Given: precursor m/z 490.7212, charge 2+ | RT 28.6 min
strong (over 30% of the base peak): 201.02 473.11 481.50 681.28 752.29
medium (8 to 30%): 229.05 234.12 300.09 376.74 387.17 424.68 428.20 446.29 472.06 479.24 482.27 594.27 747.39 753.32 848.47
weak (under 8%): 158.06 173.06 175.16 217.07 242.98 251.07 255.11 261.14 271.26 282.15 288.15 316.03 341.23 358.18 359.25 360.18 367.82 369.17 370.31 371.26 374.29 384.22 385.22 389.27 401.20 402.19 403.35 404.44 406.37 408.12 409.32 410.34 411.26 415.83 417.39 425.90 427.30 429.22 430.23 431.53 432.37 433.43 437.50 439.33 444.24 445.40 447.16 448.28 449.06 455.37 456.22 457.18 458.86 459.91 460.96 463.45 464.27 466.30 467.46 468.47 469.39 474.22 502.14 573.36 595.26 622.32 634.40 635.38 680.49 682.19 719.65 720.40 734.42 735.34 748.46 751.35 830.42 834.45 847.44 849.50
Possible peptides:
1. DLASN[Deamidated]AM[Oxidation]NK	0.99
Modified residues: deamidation on N5 and oxidation on M7
Monoisotopic mass: 979.4281 Da
Intensity explained: 46%
Observed mass: 979.428 Da
Residues the ladder does not order: D1-L2, N8-K9
Fragment annotation: y2 +NK = 261.14; y3 +M[Oxidation] = 408.12; y4 +A = 479.24; y5 +N[Deamidated] = 594.27; y6 +S = 681.28; y7 +A = 752.29; y7²⁺ = 376.74; b2 +DL = 229.05; b3 +A = 300.09; b4 +S = 387.17; b5 +N[Deamidated] = 502.14; b3-H2O = 282.15; b4-H2O = 369.17; a2 = 201.02; p-H2O²⁺ = 481.50; y5 M+1 = 595.26; y6 M+1 = 682.19; y7 M+1 = 753.32

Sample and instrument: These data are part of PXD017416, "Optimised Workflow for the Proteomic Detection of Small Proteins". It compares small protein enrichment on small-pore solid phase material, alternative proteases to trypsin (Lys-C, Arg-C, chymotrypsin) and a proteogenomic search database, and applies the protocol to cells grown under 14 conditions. Sample conditions: organism: Bacillus subtilis; strain: 168 trp+; material: cells; extract: Arg-C digest; method: LTQ Orbitrap Elite, CID. The proteins had been digested by trypsin. Fragmentation: CID. Fragment m/z values are accurate only to about 0.5.